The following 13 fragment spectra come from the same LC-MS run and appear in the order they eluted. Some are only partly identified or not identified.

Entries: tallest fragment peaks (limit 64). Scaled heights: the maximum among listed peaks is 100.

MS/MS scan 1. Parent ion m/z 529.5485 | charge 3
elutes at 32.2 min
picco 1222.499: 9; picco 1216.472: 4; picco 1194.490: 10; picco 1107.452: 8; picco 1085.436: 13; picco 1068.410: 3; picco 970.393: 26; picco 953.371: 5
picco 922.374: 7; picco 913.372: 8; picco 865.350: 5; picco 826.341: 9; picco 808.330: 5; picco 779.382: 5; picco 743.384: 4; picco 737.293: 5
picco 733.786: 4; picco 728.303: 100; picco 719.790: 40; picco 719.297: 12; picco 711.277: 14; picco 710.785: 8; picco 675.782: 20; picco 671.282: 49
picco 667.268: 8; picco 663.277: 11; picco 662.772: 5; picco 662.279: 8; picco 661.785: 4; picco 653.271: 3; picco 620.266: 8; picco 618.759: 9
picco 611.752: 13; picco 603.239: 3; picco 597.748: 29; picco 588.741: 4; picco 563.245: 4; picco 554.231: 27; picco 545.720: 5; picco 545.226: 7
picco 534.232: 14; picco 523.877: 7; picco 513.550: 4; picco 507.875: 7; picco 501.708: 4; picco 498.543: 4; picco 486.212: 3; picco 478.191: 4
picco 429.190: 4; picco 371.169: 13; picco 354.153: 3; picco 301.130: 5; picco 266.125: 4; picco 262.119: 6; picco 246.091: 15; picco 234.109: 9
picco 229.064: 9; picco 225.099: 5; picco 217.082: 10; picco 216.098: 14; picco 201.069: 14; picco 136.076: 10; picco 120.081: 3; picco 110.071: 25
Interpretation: MNFSHGSYEYHQS
Assignment confidence: high, 99%
Theoretical neutral mass: 1585.6256 Da; Mass error: -1.2 ppm; Specificity: one end was not made by the enzyme
Fragment assignments:
* 110.071 = imm. H
* 120.081 = imm. F
* 136.076 = imm. Y
* 216.098 = y2-H2O
* 217.082 = y2-NH3
* 225.099 = int. SH
* 229.064 = b2-NH3
* 234.109 = y2
* 246.091 = b2
* 262.119 = int. NF
* 266.125 = int. HQ
* 301.130 = int. YH
* 371.169 = y3
* 429.190 = int. YHQ
* 486.212 = int. NFSH
* 523.877 = precursor-NH3^3
* 534.232 = y4
* 545.226 = y9-H2O^2
* 545.720 = y9-NH3^2
* 554.231 = y9^2
* 588.741 = y10-H2O^2
* 597.748 = y10^2
* 662.279 = y11-H2O^2
* 662.772 = y11-NH3^2
* 663.277 = y5
* 671.282 = y11^2
* 719.297 = y12-H2O^2
* 719.790 = y12-NH3^2
* 728.303 = y12^2
* 808.330 = y6-H2O
* 826.341 = y6
* 913.372 = y7
* 953.371 = y8-NH3
* 970.393 = y8
* 1107.452 = y9
* 1194.490 = y10
* 1216.472 = b10

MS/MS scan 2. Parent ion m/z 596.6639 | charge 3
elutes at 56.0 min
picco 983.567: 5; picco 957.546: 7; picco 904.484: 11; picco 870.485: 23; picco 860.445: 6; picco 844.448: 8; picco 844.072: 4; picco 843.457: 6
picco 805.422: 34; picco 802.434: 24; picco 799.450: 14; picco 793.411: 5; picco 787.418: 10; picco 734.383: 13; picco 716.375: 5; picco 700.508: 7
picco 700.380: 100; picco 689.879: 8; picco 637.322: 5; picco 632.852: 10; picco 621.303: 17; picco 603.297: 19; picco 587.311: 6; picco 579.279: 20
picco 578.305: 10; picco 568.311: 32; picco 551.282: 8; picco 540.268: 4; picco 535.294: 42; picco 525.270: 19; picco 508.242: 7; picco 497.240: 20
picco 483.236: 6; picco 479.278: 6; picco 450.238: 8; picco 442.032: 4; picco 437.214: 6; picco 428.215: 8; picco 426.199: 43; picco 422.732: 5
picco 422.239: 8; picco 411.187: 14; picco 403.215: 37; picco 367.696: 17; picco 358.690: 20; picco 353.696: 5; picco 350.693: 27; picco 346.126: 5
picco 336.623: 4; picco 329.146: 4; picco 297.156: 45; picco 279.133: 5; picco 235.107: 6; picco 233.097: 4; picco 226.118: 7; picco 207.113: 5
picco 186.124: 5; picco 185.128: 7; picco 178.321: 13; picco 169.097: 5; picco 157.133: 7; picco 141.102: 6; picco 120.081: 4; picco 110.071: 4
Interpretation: IAPQGGPPSIAVPTHFAK
Assignment confidence: fairly high, 90%
Theoretical neutral mass: 1786.9730 Da; Mass error: -1.8 ppm; Specificity: one end was not made by the enzyme
Fragment assignments:
* 110.071 = imm. H
* 120.081 = imm. F
* 157.133 = a2
* 185.128 = b2
* 297.156 = int. APQ
* 350.693 = y6^2
* 437.214 = int. PQGGP
* 450.238 = b5-NH3
* 483.236 = int. PTHF
* 535.294 = y16^3
* 632.852 = y12^2
* 689.879 = y14^2
* 700.380 = y6
* 787.418 = b9-H2O
* 799.450 = y7
* 802.434 = y16^2
* 805.422 = b9
* 870.485 = y8
* 983.567 = y9

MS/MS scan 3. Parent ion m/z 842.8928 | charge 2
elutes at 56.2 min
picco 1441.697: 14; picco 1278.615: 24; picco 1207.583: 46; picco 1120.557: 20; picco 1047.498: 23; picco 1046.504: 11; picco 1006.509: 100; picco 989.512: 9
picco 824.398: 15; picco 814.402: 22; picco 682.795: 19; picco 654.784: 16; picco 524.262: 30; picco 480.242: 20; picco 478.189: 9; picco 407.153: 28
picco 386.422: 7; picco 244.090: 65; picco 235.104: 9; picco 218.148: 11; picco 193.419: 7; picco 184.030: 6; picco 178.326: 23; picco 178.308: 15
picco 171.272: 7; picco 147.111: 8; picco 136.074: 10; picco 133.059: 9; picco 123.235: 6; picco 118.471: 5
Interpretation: N(deam)QYASNPTNTIFDAK
Assignment confidence: low, 60%
Runners-up: NQ(deam)YASNPTNTIFDAK (low, 40%)
The fragments leave the site open.
Fragment assignments under the best match:
* 136.074 = imm. Y
* 147.111 = y1
* 218.148 = y2
* 235.104 = int. YA
* 244.090 = b2
* 407.153 = b3
* 478.189 = b4
* 480.242 = y4
* 1006.509 = y9
* 1120.557 = y10
* 1207.583 = y11
* 1278.615 = y12
* 1441.697 = y13

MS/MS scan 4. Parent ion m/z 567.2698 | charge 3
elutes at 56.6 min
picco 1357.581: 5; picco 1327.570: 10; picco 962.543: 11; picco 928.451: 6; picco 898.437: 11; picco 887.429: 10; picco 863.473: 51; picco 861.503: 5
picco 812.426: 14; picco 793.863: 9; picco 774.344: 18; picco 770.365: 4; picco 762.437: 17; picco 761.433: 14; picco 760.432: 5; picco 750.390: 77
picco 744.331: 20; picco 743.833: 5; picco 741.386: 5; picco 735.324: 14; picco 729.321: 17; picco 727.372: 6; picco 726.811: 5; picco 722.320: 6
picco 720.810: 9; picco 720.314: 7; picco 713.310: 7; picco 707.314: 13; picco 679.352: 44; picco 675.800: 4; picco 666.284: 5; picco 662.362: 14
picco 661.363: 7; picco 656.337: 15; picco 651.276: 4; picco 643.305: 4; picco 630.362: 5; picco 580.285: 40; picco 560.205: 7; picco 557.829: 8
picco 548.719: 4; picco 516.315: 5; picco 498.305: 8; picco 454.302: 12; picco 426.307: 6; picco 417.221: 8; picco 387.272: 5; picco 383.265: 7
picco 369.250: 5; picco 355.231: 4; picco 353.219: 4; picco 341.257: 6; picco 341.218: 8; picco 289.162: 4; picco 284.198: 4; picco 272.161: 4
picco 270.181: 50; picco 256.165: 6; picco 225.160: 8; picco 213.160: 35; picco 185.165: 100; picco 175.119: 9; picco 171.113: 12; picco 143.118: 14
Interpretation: unidentified

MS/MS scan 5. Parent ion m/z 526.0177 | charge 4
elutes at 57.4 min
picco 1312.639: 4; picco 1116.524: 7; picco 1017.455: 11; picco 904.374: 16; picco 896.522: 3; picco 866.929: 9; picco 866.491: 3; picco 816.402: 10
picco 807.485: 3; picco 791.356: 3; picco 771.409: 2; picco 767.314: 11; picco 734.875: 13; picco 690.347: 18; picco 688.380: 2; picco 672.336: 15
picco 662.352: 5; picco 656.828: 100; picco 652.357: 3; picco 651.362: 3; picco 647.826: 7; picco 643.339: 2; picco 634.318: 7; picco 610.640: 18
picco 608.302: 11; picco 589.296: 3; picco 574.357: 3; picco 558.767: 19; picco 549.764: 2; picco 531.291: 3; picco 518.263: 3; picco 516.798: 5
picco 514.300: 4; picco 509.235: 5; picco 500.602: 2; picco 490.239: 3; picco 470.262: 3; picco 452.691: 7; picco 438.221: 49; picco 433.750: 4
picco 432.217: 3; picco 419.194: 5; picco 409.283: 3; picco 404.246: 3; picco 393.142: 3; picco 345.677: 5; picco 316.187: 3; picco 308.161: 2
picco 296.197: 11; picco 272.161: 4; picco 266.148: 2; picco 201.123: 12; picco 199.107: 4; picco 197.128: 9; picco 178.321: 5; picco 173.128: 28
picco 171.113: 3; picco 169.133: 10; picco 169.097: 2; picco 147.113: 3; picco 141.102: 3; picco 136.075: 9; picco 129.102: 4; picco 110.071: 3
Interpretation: SIAPTYGVPVVLHSD(-h2o)HC(nem)AK
Assignment confidence: low, 50%
Runners-up: SIAPTYGVPVVLHS(-h2o)DHC(nem)AK (low, 40%)
The fragments leave the site open.
Fragment assignments under the best match:
* 110.071 = imm. H
* 129.102 = y1-H2O
* 136.075 = imm. Y
* 141.102 = int. AP-CO
* 147.113 = y1
* 169.097 = int. AP
* 169.133 = int. VP-CO
* 171.113 = int. PT-CO
* 173.128 = a2
* 197.128 = int. VP
* 199.107 = int. PT
* 201.123 = b2
* 272.161 = b3
* 296.197 = int. VPV
* 409.283 = int. PVVL
* 419.194 = int. PTYG
* 438.221 = y11^3
* 452.691 = y7^2
* 470.262 = b5
* 509.235 = y8^2
* 518.263 = int. PTYGV
* 549.764 = y9-H2O^2
* 558.767 = y9^2
* 608.302 = y10^2
* 610.640 = y16^3
* 634.318 = y17^3
* 647.826 = y11-H2O^2
* 656.828 = y11^2
* 662.352 = a7
* 672.336 = b7-H2O
* 690.347 = b7
* 734.875 = y13^2
* 767.314 = y6
* 771.409 = b8-H2O
* 816.402 = y14^2
* 866.929 = y15^2
* 904.374 = y7
* 1017.455 = y8
* 1116.524 = y9
* 1312.639 = y11

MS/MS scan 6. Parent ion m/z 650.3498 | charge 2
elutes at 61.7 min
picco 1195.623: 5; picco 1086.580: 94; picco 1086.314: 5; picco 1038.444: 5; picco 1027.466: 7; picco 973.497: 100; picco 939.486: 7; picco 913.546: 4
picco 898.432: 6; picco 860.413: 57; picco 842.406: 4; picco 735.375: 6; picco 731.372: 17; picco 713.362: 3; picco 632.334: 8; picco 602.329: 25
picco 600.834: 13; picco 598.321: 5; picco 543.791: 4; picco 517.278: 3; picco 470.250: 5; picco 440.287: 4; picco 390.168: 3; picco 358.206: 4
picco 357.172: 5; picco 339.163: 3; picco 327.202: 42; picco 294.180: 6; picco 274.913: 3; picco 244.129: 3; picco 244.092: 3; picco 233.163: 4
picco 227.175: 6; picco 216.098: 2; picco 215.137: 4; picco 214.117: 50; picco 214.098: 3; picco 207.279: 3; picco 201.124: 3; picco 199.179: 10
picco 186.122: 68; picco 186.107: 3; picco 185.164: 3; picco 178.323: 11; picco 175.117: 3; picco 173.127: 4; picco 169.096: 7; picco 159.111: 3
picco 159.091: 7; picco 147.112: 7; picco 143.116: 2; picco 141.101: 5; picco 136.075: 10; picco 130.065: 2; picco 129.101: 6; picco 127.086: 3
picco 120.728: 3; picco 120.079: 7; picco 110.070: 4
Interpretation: NVIIEQ(deam)PFGGPK
Assignment confidence: high, 99%
Theoretical neutral mass: 1298.6871 Da; Mass error: -1.5 ppm
Fragment assignments:
* 120.079 = imm. F
* 129.101 = y1-H2O
* 147.112 = y1
* 186.122 = a2
* 199.179 = int. II-CO
* 214.117 = b2
* 227.175 = int. II
* 327.202 = b3
* 358.206 = y4
* 440.287 = b4
* 543.791 = y10^2
* 602.329 = y6
* 731.372 = y7
* 842.406 = y8-H2O
* 860.413 = y8
* 973.497 = y9
* 1086.580 = y10

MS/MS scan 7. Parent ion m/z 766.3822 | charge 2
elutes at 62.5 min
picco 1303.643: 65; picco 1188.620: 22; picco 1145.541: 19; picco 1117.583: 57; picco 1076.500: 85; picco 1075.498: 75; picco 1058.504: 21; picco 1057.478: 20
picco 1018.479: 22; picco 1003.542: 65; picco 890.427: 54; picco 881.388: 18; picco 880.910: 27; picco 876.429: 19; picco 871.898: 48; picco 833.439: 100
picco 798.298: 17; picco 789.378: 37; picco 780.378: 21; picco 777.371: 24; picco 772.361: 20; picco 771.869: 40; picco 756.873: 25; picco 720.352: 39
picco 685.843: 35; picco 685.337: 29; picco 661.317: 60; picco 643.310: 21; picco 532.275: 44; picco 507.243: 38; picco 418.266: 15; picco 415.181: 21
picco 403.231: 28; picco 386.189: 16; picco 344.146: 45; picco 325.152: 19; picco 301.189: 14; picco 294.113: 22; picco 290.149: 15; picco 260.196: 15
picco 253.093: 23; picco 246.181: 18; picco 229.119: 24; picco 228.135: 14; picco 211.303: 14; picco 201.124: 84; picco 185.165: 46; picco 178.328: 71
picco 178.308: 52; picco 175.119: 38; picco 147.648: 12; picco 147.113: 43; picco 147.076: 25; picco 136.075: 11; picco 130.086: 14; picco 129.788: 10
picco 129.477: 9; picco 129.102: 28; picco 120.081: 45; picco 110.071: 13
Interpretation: DIDANGILNVSASDK
Assignment confidence: high, 99%
Theoretical neutral mass: 1530.7526 Da; Mass error: -1.8 ppm; Specificity: one end was not made by the enzyme
Fragment assignments:
* 129.102 = y1-H2O
* 130.086 = y1-NH3
* 147.113 = y1
* 201.124 = a2
* 229.119 = b2
* 344.146 = b3
* 415.181 = b4
* 507.243 = y5
* 720.352 = y7
* 833.439 = y8
* 1003.542 = y10
* 1117.583 = y11
* 1188.620 = y12
* 1303.643 = y13

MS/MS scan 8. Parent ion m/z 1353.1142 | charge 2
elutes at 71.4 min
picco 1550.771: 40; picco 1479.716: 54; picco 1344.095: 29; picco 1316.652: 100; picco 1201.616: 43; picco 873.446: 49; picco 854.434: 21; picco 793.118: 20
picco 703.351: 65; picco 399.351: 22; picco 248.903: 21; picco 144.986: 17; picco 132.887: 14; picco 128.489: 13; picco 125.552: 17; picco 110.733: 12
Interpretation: YTQSNSVC(nem)FAYN(deam)GGTIGLGAGQQSR
Assignment confidence: fairly high, 90%
Theoretical neutral mass: 2704.2187 Da; Mass error: -1.8 ppm
Fragment assignments:
* 703.351 = y7
* 873.446 = y9
* 1201.616 = y13
* 1316.652 = y14
* 1344.095 = precursor-H2O^2
* 1479.716 = y15
* 1550.771 = y16

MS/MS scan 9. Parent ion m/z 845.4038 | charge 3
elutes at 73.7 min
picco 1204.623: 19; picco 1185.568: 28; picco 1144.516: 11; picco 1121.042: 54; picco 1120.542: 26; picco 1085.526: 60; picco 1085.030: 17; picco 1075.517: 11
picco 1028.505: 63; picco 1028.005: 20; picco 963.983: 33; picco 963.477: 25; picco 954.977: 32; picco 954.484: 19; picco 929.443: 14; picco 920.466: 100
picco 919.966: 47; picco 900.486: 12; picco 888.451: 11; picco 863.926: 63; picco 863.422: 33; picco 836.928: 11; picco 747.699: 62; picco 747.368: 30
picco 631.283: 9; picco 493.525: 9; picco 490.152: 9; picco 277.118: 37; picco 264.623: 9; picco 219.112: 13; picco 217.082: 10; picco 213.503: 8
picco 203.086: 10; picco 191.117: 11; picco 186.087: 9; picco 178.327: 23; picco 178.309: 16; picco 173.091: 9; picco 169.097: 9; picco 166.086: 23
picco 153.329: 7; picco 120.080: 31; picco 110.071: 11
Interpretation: VALEHGVTM(ox)IHPGYGFLSENAEF
Assignment confidence: low, 55%
Runners-up: VALEH(ox)GVTMIHPGYGFLSENAEF (very low, 20%); VALEHGVTMIH(ox)PGYGFLSENAEF (very low, 10%)
The fragments leave the site open.
Fragment assignments under the best match:
* 110.071 = imm. H
* 120.080 = imm. F
* 166.086 = y1
* 277.118 = y2-H2O
* 863.422 = b16^2
* 863.926 = b16^2 isotope
* 919.966 = b17^2
* 920.466 = b17^2 isotope
* 954.484 = b9
* 963.477 = b18^2
* 963.983 = b18^2 isotope
* 1028.005 = b19^2
* 1085.030 = b20^2
* 1120.542 = b21^2
* 1121.042 = b21^2 isotope
* 1204.623 = b11

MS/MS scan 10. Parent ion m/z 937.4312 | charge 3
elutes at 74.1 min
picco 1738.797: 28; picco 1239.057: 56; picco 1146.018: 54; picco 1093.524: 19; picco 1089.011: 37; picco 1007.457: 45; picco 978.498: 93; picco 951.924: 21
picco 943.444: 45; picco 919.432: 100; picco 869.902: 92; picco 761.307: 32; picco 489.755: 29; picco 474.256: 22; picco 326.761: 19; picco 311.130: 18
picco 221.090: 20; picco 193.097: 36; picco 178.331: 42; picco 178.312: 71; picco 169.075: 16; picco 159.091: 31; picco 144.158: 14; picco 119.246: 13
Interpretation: GYIWNYGAFPQTW(kyn)EDPAAQHPETK
Assignment confidence: very low, 35%
Fragment assignments:
* 159.091 = imm. W
* 193.097 = a2
* 221.090 = b2
* 474.256 = y4
* 489.755 = y9^2
* 761.307 = int. PQTW(kyn)ED
* 869.902 = y15^2
* 943.444 = y16^2
* 978.498 = y9
* 1007.457 = y18^2
* 1089.011 = y19^2
* 1093.524 = y10
* 1146.018 = y20^2
* 1239.057 = y21^2
* 1738.797 = y15

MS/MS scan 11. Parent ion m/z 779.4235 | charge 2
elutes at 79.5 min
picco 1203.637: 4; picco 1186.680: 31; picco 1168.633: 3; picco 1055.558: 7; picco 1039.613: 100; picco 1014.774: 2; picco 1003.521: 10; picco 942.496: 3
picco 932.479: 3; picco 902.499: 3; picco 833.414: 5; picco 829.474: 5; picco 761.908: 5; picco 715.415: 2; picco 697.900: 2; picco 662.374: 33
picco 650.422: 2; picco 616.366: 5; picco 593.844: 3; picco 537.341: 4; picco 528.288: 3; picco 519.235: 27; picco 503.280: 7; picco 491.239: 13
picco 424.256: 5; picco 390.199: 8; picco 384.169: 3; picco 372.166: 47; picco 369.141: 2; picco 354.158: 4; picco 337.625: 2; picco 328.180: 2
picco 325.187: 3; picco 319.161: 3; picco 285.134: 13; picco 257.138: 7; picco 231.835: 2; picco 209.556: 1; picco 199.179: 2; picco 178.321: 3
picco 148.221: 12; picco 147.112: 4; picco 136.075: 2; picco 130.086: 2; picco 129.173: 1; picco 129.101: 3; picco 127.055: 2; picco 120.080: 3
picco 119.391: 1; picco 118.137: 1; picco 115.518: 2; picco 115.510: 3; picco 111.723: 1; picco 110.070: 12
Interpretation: YAHFPINVIIAGDK
Assignment confidence: high, 99%
Theoretical neutral mass: 1556.8351 Da; Mass error: -1.7 ppm; Specificity: one end was not made by the enzyme
Fragment assignments:
* 110.070 = imm. H
* 120.080 = imm. F
* 129.101 = y1-H2O
* 130.086 = y1-NH3
* 136.075 = imm. Y
* 147.112 = y1
* 257.138 = int. HF-CO
* 285.134 = int. HF
* 319.161 = y3
* 325.187 = int. PIN
* 354.158 = b3-H2O
* 372.166 = b3
* 390.199 = y4
* 424.256 = int. PINV
* 491.239 = a4
* 503.280 = y5
* 519.235 = b4
* 528.288 = b9^2
* 537.341 = int. PINVI
* 593.844 = y11^2
* 616.366 = y6
* 650.422 = int. PINVII
* 662.374 = y12^2
* 697.900 = y13^2
* 829.474 = y8
* 942.496 = b8
* 1039.613 = y10
* 1055.558 = b9
* 1168.633 = b10
* 1186.680 = y11

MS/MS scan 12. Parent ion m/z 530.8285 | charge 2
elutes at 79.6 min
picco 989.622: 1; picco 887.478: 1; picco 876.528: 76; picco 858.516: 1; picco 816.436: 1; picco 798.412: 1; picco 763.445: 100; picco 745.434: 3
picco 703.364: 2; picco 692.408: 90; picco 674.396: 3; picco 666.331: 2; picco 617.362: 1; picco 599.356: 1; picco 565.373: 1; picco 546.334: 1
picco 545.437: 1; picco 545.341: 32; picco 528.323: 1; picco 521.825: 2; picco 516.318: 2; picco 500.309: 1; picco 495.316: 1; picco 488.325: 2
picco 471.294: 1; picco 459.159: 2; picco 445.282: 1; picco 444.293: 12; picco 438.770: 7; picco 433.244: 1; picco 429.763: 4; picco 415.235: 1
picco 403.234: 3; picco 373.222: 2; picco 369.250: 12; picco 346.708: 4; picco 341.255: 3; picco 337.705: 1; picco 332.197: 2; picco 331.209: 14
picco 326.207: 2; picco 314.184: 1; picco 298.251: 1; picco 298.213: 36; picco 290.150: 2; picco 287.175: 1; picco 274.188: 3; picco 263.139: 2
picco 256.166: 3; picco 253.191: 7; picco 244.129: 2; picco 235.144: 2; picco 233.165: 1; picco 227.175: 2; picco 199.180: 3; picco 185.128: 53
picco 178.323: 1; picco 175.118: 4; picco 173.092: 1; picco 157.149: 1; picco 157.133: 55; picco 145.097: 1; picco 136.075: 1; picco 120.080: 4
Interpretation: ALLAFTLGVR
Assignment confidence: high, 99%
Theoretical neutral mass: 1059.6441 Da; Mass error: -1.5 ppm; Specificity: one end was not made by the enzyme
Fragment assignments:
* 120.080 = imm. F
* 157.133 = a2
* 175.118 = y1
* 185.128 = b2
* 199.180 = int. LL-CO
* 227.175 = int. LL
* 274.188 = y2
* 298.213 = b3
* 314.184 = y3-NH3
* 331.209 = y3
* 332.197 = int. LAF
* 337.705 = y6-H2O^2
* 341.255 = a4
* 346.708 = y6^2
* 369.250 = b4
* 373.222 = y7-H2O^2
* 429.763 = y8-H2O^2
* 433.244 = int. LAFT
* 438.770 = y8^2
* 444.293 = y4
* 445.282 = int. LLAF
* 488.325 = a5
* 495.316 = y9^2
* 516.318 = b5
* 521.825 = precursor-H2O^2
* 545.341 = y5
* 599.356 = b6-H2O
* 617.362 = b6
* 674.396 = y6-H2O
* 692.408 = y6
* 745.434 = y7-H2O
* 763.445 = y7
* 858.516 = y8-H2O
* 876.528 = y8
* 989.622 = y9

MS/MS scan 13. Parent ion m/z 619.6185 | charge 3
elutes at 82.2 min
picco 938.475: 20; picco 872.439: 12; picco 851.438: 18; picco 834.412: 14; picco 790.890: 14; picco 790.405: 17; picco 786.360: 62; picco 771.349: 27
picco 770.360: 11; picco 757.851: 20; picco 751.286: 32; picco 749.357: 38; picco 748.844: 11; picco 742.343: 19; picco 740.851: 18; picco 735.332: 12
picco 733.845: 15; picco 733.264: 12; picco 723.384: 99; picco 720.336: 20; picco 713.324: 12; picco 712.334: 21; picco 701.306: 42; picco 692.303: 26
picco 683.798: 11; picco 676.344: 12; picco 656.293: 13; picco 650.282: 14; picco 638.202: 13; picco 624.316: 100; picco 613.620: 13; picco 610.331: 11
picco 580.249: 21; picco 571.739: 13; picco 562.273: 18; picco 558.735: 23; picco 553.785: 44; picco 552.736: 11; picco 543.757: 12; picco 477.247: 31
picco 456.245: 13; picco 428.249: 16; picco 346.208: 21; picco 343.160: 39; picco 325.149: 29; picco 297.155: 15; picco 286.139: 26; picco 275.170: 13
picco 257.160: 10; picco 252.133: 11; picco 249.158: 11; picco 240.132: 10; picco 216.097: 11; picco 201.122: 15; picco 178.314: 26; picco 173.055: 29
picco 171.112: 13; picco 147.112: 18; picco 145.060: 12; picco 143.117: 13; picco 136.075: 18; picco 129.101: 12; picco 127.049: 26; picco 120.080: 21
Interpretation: GDLGIEIPASQVFMAQK with an iron(III) ion in place of three protons (+52.911 Da); the site is not settled
Assignment confidence: fairly high, 90%
Fragment assignments:
* 120.080 = imm. F
* 129.101 = y1-H2O
* 143.117 = int. LG-CO
* 145.060 = a2
* 147.112 = y1
* 171.112 = int. LG
* 173.055 = b2
* 216.097 = int. SQ
* 257.160 = y2-H2O
* 275.170 = y2
* 286.139 = b3
* 325.149 = b4-H2O
* 343.160 = b4
* 346.208 = y3
* 428.249 = a5
* 456.245 = b5
* 477.247 = y4
* 553.785 = y10^2
* 610.331 = y11^2
* 613.620 = precursor-H2O^3
* 624.316 = y5
* 638.202 = b6
* 692.303 = y12-H2O^2
* 701.306 = y12^2
* 723.384 = y6
* 733.264 = b7-H2O
* 748.844 = y13-H2O^2
* 751.286 = b7
* 757.851 = y13^2
* 786.360 = y14^2
* 834.412 = y7-NH3
* 851.438 = y7
* 938.475 = y8

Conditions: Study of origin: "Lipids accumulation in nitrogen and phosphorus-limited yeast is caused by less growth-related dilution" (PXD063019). The study's record names Yarrowia lipolytica and Rhodotorula toruloides. Sample conditions: strain: IFO0880; material: cells; method: label-free data-dependent acquisition, Orbitrap Fusion Lumos. Digestion enzyme: trypsin. MS2 fragmentation method: HCD.